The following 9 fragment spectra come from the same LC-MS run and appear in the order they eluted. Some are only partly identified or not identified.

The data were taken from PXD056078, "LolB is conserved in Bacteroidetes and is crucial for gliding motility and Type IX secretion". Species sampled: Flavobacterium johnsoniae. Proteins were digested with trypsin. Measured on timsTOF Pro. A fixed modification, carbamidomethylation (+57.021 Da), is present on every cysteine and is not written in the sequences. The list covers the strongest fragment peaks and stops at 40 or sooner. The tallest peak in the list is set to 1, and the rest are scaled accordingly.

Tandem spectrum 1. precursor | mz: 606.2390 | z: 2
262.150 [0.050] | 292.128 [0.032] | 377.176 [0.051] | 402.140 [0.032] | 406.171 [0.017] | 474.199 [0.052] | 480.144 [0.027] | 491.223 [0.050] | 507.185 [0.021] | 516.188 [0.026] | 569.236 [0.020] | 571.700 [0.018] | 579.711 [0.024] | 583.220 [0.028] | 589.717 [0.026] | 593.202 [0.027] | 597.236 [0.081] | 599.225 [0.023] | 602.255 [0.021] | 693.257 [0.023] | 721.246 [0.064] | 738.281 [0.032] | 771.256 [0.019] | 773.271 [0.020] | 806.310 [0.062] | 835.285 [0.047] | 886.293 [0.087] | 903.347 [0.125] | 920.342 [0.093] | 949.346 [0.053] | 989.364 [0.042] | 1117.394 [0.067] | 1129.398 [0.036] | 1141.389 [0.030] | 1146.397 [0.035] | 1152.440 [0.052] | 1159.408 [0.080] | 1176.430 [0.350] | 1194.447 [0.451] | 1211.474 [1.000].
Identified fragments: nothing assigned
Match: unassigned
Observed mass: 1210.463 Da

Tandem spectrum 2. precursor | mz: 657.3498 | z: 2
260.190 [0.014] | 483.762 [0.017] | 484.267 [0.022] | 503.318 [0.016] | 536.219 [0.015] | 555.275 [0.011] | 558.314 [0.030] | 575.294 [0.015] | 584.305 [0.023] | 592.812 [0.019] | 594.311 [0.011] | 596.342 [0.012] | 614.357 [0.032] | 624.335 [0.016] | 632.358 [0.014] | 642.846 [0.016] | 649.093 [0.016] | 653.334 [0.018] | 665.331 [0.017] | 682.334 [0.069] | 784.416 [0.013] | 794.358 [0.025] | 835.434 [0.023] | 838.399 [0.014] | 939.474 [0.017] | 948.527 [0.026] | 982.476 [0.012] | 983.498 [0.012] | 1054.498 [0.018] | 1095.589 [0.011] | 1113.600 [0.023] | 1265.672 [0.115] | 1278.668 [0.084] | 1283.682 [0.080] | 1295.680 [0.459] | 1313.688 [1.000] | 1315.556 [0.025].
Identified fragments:
* 503.32 = y4
* 575.29 = b10-H2O 2+
* 614.36 = y5-H2O
* 632.36 = y5
* 682.33 = b6
* 794.36 = b7-NH3
* 939.47 = b8
* 1054.50 = b9
* 1313.69 = prec
Match: SLESLKEKDLK and an aluminium ion in place of three protons (+23.958 Da), position not fixed by the fragments (toss-up, 40%)
Observed mass: 1312.685 Da

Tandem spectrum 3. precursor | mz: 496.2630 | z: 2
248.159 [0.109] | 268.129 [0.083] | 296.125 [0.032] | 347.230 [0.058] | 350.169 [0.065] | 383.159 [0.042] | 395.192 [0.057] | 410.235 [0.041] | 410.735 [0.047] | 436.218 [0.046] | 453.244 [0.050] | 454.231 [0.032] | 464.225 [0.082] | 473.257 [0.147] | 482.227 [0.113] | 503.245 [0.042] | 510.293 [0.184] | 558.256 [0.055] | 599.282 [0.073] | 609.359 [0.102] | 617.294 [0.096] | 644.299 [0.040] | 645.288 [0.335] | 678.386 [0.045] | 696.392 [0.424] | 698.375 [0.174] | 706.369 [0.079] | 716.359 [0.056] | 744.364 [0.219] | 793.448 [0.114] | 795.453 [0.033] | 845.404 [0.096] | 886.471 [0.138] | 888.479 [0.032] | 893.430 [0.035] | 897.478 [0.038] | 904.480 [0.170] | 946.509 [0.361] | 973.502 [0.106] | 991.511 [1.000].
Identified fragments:
* 248.16 = y2
* 268.13 = a3
* 296.13 = b3
* 347.23 = y3
* 350.17 = internal SVY
* 383.16 = b4
* 454.23 = a5
* 482.23 = b5
* 510.29 = y4
* 609.36 = y5
* 617.29 = a6
* 645.29 = b6
* 678.39 = y6-H2O
* 696.39 = y6
* 716.36 = a7
* 744.36 = b7
* 793.45 = y7
* 845.40 = b8
* 991.51 = prec
Match: N(-nh3)TPSVYVTK (likely, 75%)
Observed mass: 990.511 Da

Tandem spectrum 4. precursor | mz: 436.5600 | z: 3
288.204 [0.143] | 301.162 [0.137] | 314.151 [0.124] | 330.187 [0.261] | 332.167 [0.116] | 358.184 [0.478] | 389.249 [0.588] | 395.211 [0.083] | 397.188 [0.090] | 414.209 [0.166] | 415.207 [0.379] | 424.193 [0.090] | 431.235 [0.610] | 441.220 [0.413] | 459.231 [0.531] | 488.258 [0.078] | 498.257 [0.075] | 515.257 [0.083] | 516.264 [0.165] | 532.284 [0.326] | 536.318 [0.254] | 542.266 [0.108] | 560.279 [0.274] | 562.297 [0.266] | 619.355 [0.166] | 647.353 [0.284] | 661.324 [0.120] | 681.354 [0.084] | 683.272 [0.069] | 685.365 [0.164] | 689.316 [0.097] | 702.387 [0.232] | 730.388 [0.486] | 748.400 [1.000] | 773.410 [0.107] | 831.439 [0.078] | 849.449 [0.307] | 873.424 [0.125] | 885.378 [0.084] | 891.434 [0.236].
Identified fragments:
* 288.20 = y2
* 301.16 = b3
* 330.19 = a4
* 358.18 = b4
* 389.25 = y3
* 431.24 = a5
* 441.22 = b5-H2O
* 459.23 = b5
* 532.28 = a6
* 536.32 = y4
* 542.27 = b6-H2O
* 560.28 = b6
* 619.36 = y5
* 661.32 = a7
* 689.32 = b7
* 730.39 = y6-H2O
* 748.40 = y6
* 831.44 = y7-H2O
* 849.45 = y7
Match: RGSGTTET(-h2o)FTIR (very likely, 90%)
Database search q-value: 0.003; Observed mass: 1306.658 Da; Residues whose order the peaks leave open: R1-S3, I11-R12

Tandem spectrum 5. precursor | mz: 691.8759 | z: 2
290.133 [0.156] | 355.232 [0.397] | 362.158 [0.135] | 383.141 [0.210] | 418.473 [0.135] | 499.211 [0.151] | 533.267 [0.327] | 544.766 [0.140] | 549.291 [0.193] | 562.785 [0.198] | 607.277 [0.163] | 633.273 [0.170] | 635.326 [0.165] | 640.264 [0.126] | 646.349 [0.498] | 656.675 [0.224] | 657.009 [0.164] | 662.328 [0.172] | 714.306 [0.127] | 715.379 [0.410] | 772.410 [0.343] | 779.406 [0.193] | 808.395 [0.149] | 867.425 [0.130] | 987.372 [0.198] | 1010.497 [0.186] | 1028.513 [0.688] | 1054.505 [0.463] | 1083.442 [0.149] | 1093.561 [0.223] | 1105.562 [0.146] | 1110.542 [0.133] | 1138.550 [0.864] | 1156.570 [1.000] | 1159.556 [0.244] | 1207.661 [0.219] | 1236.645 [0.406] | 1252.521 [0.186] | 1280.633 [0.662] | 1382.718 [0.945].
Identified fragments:
* 355.23 = b3
* 533.27 = y5
* 635.33 = y12 2+
* 646.35 = y6
* 1010.50 = y10-H2O
* 1028.51 = y10
* 1138.55 = y11-H2O
* 1156.57 = y11
* 1236.65 = b12
Match: LLQAD(-h2o)DVITNNGK (toss-up, 45%) / LLQADD(-h2o)VITNNGK (toss-up, 45%)
Observed mass: 1381.737 Da

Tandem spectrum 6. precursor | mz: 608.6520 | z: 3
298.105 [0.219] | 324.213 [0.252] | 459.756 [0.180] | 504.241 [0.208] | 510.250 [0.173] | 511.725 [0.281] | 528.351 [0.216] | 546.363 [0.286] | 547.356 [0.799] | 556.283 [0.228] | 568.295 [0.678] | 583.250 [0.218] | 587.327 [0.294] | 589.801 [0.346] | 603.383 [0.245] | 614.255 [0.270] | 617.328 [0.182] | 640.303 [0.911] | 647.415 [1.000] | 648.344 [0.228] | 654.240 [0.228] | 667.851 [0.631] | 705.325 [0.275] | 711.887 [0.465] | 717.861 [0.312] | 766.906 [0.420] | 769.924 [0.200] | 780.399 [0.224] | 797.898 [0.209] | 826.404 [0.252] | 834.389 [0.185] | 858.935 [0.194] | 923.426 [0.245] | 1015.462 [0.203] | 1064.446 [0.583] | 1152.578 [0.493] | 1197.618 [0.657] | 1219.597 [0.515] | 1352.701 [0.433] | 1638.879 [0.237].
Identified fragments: nothing assigned
Match: unknown
Observed mass: 1822.934 Da

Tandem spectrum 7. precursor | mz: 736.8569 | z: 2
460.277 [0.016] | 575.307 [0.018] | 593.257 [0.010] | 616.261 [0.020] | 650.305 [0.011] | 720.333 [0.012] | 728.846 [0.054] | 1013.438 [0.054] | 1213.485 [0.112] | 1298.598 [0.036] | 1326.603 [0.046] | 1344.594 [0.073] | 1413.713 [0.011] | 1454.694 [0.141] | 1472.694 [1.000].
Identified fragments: nothing assigned
Match: no peptide assigned
Observed mass: 1471.699 Da

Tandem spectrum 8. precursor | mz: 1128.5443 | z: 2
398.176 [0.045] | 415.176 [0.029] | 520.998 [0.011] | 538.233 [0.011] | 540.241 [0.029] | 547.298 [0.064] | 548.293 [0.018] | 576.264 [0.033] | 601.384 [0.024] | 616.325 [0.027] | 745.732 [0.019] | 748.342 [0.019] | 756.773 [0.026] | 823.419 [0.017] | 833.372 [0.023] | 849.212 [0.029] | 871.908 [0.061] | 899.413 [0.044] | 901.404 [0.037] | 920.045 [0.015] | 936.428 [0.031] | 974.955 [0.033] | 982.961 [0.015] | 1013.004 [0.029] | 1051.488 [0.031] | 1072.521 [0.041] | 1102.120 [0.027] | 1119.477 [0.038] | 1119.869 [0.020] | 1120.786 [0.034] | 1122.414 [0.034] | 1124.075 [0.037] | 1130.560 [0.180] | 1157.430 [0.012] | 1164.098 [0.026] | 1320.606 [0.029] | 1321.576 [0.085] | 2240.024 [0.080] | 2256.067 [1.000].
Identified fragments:
* 415.18 = b4
* 547.30 = y4
* 616.33 = y5-H2O
* 871.91 = y15 2+
* 936.43 = b8
* 1051.49 = b9
* 1320.61 = b12
Match: Q(deam)EGVVFQFDPATNTSSPFQR (toss-up, 40%) / QEGVVFQFDPATNTSSPFQR with an M+1 precursor (long shot, 25%)
Observed mass: 2255.074 Da

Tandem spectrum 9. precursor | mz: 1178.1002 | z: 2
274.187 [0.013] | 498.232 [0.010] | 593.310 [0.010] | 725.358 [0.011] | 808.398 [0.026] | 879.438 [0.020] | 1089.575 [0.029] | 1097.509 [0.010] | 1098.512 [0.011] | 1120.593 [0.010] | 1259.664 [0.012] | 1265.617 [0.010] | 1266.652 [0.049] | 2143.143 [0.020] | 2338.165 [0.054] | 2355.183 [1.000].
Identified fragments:
* 274.19 = y2
* 593.31 = y5
* 725.36 = b7
* 808.40 = y7
* 879.44 = y8
* 1089.58 = y10
* 1120.59 = y22 2+
* 1259.66 = y12
* 1266.65 = b13
* 2143.14 = y21
Match: DPN(deam)GNIIVNSAGIPLATNGFDVR (likely, 70%) / DPNGN(deam)IIVNSAGIPLATNGFDVR (long shot, 10%)
Observed mass: 2354.186 Da